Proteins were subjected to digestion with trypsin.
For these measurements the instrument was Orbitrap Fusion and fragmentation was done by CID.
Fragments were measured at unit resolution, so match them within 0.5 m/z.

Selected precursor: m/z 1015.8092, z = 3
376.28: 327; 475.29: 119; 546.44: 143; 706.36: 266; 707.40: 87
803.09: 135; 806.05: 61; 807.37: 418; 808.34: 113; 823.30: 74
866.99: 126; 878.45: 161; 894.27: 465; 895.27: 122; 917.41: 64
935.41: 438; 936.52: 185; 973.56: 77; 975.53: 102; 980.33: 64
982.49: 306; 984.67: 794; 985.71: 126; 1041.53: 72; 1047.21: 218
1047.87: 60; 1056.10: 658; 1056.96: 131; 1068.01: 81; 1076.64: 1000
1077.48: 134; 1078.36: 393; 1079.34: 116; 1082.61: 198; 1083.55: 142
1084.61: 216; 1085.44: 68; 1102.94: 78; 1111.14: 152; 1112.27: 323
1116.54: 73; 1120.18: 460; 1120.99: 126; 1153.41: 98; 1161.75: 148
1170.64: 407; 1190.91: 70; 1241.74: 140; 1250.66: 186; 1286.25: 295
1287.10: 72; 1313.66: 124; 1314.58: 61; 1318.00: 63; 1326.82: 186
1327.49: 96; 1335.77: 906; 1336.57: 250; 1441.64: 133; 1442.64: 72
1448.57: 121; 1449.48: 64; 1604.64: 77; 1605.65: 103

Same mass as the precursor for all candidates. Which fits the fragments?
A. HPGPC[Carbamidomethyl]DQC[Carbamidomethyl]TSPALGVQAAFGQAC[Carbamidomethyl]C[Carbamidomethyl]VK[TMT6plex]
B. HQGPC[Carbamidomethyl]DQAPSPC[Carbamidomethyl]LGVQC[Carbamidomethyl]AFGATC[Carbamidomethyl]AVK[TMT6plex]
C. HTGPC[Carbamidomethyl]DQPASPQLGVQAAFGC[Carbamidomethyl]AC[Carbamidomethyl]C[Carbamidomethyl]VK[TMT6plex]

Option B.

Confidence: 99%
Matched peaks: 376.28 [y1], 475.29 [y2], 546.44 [y3], 706.36 [y4], 707.40 [y4 isotope], 803.09 [b15^2], 807.37 [y5], 808.34 [y5 isotope], 823.30 [b7], 866.99 [b16^2], 878.45 [y6], 894.27 [b8], 895.27 [b8 isotope], 917.41 [y7-18], 935.41 [y7], 936.52 [y7 isotope], 973.56 [b18-18^2], 975.53 [y16-18^2], 982.49 [b18^2], 984.67 [y16^2], 1056.10 [b19^2], 1068.01 [y18-17^2 or y18-18^2], 1076.64 [y18^2], 1078.36 [b10], 1079.34 [b10 isotope], 1082.61 [y8], 1083.55 [y8 isotope], 1084.61 [b20^2], 1102.94 [y19-18^2], 1111.14 [b21-18^2], 1112.27 [y19^2], 1120.18 [b21^2], 1170.64 [b22^2], 1250.66 [b23^2], 1286.25 [b24^2], 1313.66 [y10 or y22^2], 1335.77 [b25^2], 1441.64 [y11], 1442.64 [y11 isotope], 1448.57 [b13], 1449.48 [b13 isotope], 1604.64 [b15]